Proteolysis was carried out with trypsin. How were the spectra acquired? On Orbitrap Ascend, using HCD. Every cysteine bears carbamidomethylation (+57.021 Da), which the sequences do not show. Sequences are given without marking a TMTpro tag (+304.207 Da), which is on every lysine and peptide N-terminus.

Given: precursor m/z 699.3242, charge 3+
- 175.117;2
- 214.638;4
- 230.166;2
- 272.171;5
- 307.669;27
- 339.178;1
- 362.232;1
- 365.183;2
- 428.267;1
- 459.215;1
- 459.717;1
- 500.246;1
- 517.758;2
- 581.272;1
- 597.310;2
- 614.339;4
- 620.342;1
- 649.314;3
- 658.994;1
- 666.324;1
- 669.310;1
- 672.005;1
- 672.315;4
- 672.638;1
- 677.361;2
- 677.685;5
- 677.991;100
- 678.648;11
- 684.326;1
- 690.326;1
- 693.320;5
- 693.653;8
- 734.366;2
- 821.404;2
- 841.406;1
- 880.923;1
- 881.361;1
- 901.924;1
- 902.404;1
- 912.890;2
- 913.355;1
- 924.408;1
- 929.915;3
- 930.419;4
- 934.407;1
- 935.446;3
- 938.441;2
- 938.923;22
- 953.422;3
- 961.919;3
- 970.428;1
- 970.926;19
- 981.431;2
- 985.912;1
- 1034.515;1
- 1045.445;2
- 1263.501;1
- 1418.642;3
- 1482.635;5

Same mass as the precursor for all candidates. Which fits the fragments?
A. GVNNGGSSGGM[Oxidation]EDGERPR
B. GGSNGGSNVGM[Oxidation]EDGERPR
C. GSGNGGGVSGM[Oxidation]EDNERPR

GGSNGGSNVGM[Oxidation]EDGERPR, option B. Count of matched b and y ions: 10 for A, 16 for B and 9 for C.

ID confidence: 99%
Interpreted peaks: y1 175.117, y3^2 214.638, y2 272.171, y5^2 307.669, b1 362.232, y6^2 365.183, y3 428.267, y10^2 581.272, y5-17 597.310, y5 614.339, b4 620.342, b5 677.361, parent-64^3 677.991, parent-18^3 693.320, parent-17^3 693.653, b6 734.366, b7 821.404, b16^2 912.890, b8 935.446, b9 1034.515, y9-17 1045.445, b13-64 1418.642, b13 1482.635